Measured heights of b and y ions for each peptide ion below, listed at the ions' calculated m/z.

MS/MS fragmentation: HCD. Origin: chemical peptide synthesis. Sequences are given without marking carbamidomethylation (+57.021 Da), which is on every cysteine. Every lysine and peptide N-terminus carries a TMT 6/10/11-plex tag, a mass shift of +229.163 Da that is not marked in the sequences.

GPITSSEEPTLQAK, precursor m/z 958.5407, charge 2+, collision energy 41
287.19, 100 <b_1>
376.28, 75 <y_1>
384.24, 28 <b_2>
447.31, 67 <y_2>
497.33, 67 <b_3>
575.37, 36 <y_3>
598.38, 45 <b_4>
685.41, 29 <b_5>
688.46, 19 <y_4>
772.44, 24 <b_6>
789.50, 6 <y_5>
886.56, 34 <y_6>
901.48, 39 <b_7>
1015.60, 4 <y_7>
1030.53, 36 <b_8>
1127.58, 5 <b_9>
1144.64, 1 <y_8>
1228.63, 5 <b_10>
1231.67, 2 <y_9>
1318.71, 2 <y_10>
1341.71, 2 <b_11>
1419.75, 1 <y_11>
1469.77, 1 <b_12>

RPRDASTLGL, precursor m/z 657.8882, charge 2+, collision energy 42
132.10, 56 <y_1>
189.12, 95 <y_2>
302.21, 15 <y_3>
386.27, 98 <b_1>
413.25, 22 <b_5(2+)>
456.76, 15 <b_6(2+)>
483.32, 5 <b_2>
507.29, 41 <b_7(2+)>
563.83, 22 <b_8(2+)>
592.34, 54 <b_9(2+)>
639.43, 8 <b_3>
929.51, 100 <y_9>

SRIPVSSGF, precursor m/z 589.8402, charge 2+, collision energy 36
166.09, 100 <y_1>
223.11, 100 <y_2>
310.14, 24 <y_3>
317.20, 6 <b_1>
342.22, 24 <b_4(2+)>
391.76, 38 <b_5(2+)>
397.17, 24 <y_4>
435.27, 47 <b_6(2+)>
473.30, 53 <b_2>
478.79, 53 <b_7(2+)>
507.30, 94 <b_8(2+)>
586.39, 21 <b_3>
593.29, 62 <y_6>
683.44, 6 <b_4>
706.38, 9 <y_7>
782.51, 26 <b_5>
862.48, 9 <y_8>
869.54, 21 <b_6>
956.57, 12 <b_7>
1013.59, 21 <b_8>